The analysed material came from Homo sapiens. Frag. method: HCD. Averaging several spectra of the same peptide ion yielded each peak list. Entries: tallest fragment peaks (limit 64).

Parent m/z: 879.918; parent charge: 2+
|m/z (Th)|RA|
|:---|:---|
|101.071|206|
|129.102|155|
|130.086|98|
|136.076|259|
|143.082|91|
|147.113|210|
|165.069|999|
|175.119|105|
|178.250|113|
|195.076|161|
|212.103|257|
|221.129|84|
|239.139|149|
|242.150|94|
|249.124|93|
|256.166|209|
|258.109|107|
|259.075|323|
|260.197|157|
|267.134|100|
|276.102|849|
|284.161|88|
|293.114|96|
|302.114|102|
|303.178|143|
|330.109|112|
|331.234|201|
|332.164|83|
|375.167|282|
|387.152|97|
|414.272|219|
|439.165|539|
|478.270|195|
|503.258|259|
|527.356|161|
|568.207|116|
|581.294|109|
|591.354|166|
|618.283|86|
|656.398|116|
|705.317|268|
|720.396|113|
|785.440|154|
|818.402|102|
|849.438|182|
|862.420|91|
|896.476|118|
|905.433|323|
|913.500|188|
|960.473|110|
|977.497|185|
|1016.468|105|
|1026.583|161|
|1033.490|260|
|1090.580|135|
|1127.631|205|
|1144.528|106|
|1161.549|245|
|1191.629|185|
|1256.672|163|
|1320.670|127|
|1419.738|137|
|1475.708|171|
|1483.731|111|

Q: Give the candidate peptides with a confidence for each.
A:
- M[Oxidation]QYETLQEELM[Oxidation]ALK 0.99

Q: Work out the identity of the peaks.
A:
101.071  imm Q
129.102  y1-H2O
130.086  y1-NH3
136.076  imm Y
147.113  y1
212.103  b2-CH4SO
259.075  b2-NH3
260.197  y2
276.102  b2
331.234  y3
332.164  LM[Oxidation]A internal
375.167  b3-CH4SO
387.152  QEE internal
414.272  y4-CH4SO
439.165  b3
478.270  y4
527.356  y5-CH4SO
568.207  b4
591.354  y5
656.398  y6-CH4SO
720.396  y6
785.440  y7-CH4SO
849.438  y7
913.500  y8-CH4SO
960.473  y8-NH3
977.497  y8
1026.583  y9-CH4SO
1090.580  y9
1127.631  y10-CH4SO
1191.629  y10
1256.672  y11-CH4SO
1320.670  y11
1419.738  y12-CH4SO
1483.731  y12

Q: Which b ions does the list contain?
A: b2, b3 and b4.

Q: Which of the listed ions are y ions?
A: y1, y2, y3, y4, y5, y6, y7, y8, y9, y10, y11 and y12.

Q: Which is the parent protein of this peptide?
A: Keratin, type I cytoskeletal 9 (KRT9, P35527), residues 276 to 289.